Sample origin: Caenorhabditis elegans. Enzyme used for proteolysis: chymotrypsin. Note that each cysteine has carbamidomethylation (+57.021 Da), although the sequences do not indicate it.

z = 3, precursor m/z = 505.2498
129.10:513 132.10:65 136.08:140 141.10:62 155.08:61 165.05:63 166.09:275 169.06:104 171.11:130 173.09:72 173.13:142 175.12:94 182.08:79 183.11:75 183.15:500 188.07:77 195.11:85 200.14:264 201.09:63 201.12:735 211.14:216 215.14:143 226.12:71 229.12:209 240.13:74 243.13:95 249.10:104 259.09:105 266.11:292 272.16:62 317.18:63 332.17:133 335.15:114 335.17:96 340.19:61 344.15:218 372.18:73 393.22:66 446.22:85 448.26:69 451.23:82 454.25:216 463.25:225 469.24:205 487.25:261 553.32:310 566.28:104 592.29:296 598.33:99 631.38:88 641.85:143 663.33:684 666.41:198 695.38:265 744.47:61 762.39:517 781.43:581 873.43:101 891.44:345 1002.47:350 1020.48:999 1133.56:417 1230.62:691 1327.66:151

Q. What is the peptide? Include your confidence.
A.
- EGPPIEEVAEKCR [confident, 99%]

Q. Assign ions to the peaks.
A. 155.08 [internal GP], 169.06 [b2-H2O], 171.11 [internal VA], 173.09 [internal AE-CO], 175.12 [y1], 183.15 [internal PI-CO], 195.11 [internal PP], 201.09 [internal AE], 201.12 [internal EV-CO], 211.14 [internal PI], 215.14 [internal IE-CO], 229.12 [internal EV], 243.13 [internal IE], 259.09 [internal EE], 266.11 [b3-H2O], 332.17 [y5^2+], 335.15 [y2], 340.19 [internal PIE], 372.18 [internal IEE], 446.22 [y7^2+], 463.25 [y3], 566.28 [internal PPIEE], 592.29 [y4], 663.33 [y5], 762.39 [y6], 873.43 [y7-H2O], 891.44 [y7], 1002.47 [y8-H2O], 1020.48 [y8], 1133.56 [y9], 1230.62 [y10], 1327.66 [y11]